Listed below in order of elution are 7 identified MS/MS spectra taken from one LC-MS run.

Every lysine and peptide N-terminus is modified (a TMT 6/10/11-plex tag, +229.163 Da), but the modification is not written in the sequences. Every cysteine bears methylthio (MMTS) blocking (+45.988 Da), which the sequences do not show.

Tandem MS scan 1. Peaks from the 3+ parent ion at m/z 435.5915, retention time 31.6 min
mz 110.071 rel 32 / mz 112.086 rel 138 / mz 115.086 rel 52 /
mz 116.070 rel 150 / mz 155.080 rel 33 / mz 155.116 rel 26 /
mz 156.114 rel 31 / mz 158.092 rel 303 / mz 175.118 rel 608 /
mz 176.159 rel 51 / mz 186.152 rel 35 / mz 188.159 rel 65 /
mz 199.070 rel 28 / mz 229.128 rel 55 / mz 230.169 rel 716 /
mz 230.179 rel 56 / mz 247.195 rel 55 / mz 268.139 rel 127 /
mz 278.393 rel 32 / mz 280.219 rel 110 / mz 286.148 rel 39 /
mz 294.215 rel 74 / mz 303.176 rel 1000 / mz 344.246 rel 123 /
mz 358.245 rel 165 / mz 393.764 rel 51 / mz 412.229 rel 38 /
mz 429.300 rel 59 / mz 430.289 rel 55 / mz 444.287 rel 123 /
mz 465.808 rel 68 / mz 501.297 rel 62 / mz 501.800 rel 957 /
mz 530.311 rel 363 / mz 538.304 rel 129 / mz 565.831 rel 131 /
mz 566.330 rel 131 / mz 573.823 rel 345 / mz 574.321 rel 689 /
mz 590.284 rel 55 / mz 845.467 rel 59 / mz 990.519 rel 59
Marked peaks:
  112.09 immonium R-17
  158.09 y1-17
  175.12 y1
  229.13 y2-17
  230.17 whole tag
  286.15 y3-17
  294.22 b1(2+)
  303.18 y3
  358.25 b2(2+)
  393.76 b3(2+)
  444.29 b4(2+)
  501.80 b5(2+)
  530.31 b6(2+)
  565.83 b7(2+)
  566.33 b7(2+) isotope
  590.28 y6
Peptide call: KQATDGAR
How sure: 99%

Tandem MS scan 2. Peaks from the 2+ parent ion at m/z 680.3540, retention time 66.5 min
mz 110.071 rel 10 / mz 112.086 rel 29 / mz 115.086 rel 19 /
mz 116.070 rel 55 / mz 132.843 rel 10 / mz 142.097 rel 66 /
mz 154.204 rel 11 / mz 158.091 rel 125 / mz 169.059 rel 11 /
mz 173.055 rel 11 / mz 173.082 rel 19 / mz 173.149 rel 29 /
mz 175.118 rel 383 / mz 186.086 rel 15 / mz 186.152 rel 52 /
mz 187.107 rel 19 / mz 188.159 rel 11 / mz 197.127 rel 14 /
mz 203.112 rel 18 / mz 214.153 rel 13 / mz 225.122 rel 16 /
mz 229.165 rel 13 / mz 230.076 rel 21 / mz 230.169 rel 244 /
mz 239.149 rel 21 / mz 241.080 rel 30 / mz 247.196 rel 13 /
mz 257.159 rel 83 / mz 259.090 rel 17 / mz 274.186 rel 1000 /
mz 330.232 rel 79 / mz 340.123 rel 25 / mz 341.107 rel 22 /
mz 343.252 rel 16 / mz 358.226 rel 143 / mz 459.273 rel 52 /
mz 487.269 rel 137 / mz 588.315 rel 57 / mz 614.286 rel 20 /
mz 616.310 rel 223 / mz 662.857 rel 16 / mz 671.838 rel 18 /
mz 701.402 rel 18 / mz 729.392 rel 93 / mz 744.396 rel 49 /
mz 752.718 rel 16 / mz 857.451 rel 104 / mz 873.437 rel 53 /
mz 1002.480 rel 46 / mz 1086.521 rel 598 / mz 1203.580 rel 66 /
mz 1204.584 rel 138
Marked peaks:
  112.09 immonium R-17
  158.09 y1-17
  173.06 int. GD
  175.12 y1
  186.09 int. QG
  230.08 int. GGD
  230.17 whole tag
  241.08 int. EE-18
  257.16 y2-17
  259.09 int. EE
  274.19 y2
  330.23 a1
  358.23 b1
  459.27 a2
  487.27 b2
  588.32 a3
  614.29 y6-17
  616.31 b3
  671.84 precursor-17(2+)
  701.40 a4
  729.39 b4
  744.40 y7
  857.45 b5
  873.44 y8
  1002.48 y9
  1086.52 b8
Peptide call: QEEIQGGDVR
How sure: 99%

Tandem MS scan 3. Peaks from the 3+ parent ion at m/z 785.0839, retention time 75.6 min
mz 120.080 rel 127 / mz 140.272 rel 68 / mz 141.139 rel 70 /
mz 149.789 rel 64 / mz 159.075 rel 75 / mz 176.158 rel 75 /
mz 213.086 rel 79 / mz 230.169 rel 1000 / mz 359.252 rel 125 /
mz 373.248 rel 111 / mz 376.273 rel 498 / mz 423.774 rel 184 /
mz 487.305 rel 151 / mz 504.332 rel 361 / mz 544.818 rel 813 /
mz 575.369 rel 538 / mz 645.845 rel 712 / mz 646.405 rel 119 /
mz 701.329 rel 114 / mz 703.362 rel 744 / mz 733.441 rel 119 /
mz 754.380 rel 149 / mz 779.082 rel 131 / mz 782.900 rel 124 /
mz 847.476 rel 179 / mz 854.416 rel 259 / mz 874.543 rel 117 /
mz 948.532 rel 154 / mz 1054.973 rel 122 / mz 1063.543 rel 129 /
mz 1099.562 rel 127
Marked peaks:
  159.08 int. SA
  230.17 whole tag
  359.25 y1-17
  373.25 b3(2+)
  376.27 y1
  487.31 b5(2+)
  504.33 y2
  544.82 b6(2+)
  575.37 y3
  645.85 b8(2+)
  646.41 y4
  703.36 b9(2+)
  733.44 y5
  779.08 precursor-18(3+)
  847.48 y7
  854.42 b13(2+)
  874.54 b4
  948.53 y8
  1063.54 y9
Peptide call: KSAEVDSDDTGGSAAQK
How sure: 99%

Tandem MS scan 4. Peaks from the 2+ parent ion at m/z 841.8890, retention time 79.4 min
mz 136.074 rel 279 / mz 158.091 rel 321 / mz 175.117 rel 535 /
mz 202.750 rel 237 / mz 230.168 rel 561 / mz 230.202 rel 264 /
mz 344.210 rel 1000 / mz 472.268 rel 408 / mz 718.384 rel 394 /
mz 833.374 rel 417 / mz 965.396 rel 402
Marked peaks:
  158.09 y1-17
  175.12 y1
  230.17 whole tag
  344.21 b1
  472.27 b2
  718.38 y7
  833.37 precursor-17(2+)
  965.40 b6
Peptide call: NQCQTDTANAVSR
How sure: 90%

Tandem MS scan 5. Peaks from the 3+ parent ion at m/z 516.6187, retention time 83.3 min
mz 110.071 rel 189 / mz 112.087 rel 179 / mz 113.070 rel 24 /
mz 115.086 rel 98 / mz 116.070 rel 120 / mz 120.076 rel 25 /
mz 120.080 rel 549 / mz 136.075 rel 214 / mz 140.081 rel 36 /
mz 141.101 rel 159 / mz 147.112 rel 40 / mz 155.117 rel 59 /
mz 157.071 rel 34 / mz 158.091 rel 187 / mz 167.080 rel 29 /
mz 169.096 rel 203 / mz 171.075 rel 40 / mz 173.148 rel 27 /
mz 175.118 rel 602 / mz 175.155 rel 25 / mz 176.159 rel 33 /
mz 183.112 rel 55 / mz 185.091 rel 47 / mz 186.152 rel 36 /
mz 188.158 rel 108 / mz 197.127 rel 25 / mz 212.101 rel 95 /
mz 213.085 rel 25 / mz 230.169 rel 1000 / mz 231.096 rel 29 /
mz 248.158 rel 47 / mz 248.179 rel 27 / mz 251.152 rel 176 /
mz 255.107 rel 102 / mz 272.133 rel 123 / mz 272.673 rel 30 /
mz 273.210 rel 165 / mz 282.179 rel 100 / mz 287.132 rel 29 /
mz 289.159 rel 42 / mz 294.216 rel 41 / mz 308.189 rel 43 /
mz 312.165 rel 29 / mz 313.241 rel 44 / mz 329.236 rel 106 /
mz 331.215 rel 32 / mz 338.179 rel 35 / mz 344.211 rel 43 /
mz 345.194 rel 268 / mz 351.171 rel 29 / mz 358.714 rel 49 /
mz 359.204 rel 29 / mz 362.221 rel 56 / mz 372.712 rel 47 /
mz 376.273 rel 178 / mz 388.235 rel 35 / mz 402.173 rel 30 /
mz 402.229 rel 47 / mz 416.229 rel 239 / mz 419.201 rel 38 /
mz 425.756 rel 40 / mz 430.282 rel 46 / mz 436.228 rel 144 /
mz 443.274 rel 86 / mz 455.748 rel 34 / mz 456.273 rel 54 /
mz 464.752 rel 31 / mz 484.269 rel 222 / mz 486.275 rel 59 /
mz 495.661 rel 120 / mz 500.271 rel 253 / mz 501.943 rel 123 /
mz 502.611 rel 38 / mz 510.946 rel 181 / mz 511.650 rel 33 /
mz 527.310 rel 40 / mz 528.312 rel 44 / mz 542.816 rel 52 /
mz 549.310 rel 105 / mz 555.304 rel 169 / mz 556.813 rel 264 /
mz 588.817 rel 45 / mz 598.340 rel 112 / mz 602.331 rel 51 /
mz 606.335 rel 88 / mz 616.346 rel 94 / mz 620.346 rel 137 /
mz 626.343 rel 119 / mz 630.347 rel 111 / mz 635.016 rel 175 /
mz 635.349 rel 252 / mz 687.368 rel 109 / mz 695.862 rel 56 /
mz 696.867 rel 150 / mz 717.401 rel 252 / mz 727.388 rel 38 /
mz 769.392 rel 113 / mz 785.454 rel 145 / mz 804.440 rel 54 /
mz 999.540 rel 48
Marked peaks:
  112.09 immonium R-17
  120.08 immonium F
  141.10 int. PA-28
  158.09 y1-17
  167.08 int. SP-18
  169.10 int. PA
  175.12 y1
  185.09 int. SP
  230.17 whole tag
  251.15 b2(2+)
  272.13 y2-17
  282.18 int. PAL
  289.16 y2
  345.19 b1
  359.20 y6(2+)
  372.71 b5(2+)
  416.23 b6(2+)
  419.20 y3-17
  436.23 y3
  455.75 b7-18(2+)
  464.75 b7(2+)
  484.27 b2-17
  500.27 b8(2+)
  510.95 precursor-17(3+)
  549.31 y4
  555.30 b3-17
  556.81 b9(2+)
  602.33 y11(2+)
  620.35 y5
  626.34 b4-17
  630.35 b10(2+)
  687.37 b11(2+)
  717.40 y6
  727.39 b5-17
  804.44 y7
  999.54 b8
Peptide call: DRAATSPALFNR
How sure: 99%

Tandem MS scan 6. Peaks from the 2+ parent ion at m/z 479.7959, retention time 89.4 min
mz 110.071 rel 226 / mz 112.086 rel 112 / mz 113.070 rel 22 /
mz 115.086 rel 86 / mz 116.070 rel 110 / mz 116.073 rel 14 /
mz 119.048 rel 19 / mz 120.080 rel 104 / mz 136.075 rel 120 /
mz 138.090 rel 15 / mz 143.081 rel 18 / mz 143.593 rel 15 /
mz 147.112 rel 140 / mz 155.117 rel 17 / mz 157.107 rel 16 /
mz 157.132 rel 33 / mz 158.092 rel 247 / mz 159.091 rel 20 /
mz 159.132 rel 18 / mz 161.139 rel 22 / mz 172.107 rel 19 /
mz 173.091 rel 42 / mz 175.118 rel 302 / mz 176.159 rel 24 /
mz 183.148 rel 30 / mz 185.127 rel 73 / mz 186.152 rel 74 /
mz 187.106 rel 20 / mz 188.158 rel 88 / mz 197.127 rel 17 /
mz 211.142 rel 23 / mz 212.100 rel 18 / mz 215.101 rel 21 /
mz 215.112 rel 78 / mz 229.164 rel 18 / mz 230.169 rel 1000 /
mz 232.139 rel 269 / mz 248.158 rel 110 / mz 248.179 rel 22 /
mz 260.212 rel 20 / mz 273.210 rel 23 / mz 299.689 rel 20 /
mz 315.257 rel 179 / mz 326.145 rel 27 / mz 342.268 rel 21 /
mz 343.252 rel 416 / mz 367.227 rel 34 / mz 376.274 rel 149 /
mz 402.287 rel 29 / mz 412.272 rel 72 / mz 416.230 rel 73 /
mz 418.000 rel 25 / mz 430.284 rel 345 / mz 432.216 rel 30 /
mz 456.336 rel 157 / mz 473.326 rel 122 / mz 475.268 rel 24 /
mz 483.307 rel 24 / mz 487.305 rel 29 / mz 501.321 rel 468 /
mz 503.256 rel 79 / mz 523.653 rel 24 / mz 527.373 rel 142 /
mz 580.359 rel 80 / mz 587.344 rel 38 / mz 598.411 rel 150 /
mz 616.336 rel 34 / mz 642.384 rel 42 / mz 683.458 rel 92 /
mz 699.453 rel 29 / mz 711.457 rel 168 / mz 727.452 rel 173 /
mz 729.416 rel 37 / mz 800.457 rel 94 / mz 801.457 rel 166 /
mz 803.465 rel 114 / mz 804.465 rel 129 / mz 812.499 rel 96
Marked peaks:
  112.09 immonium R-17
  157.11 y1-18
  158.09 y1-17
  175.12 y1
  215.11 y2-17
  230.17 whole tag
  232.14 y2
  315.26 a1
  343.25 b1
  432.22 y4
  456.34 b2
  503.26 y5
  527.37 b3
  598.41 b4
  616.34 y6
  699.45 a5
  727.45 b5
Peptide call: LLAAEGR
How sure: 99%

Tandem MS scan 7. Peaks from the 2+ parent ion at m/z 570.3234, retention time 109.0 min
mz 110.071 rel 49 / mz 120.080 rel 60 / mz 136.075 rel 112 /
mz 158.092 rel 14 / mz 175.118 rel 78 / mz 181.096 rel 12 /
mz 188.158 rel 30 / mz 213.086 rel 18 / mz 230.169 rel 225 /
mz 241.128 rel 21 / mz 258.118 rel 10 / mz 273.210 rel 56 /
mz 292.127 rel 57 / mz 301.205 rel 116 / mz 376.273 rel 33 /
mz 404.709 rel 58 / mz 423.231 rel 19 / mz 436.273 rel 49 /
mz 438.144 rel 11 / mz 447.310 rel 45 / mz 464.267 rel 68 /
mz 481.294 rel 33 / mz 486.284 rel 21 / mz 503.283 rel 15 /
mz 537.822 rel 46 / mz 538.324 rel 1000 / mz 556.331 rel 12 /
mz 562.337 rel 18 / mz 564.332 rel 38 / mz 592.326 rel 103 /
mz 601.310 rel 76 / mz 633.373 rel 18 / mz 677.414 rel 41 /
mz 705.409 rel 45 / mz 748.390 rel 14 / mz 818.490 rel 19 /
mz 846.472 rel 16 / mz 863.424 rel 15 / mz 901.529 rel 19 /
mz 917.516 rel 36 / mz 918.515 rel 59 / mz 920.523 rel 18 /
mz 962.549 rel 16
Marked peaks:
  136.08 immonium Y
  158.09 y1-17
  175.12 y1
  230.17 whole tag
  273.21 a1
  301.21 b1
  436.27 a2
  464.27 b2
  538.32 precursor-64(2+)
  564.33 a3
  592.33 b3
  677.41 a4
  705.41 b4
  818.49 b5
  901.53 b6-64
Peptide call: AYQILM(+15.99)R
How sure: 99%

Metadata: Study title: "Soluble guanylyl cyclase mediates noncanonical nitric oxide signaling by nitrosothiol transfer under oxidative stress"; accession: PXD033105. Organisms in this study: Mus musculus and Rattus norvegicus. Enzyme used for proteolysis: trypsin. MS/MS acquired on Q Exactive HF.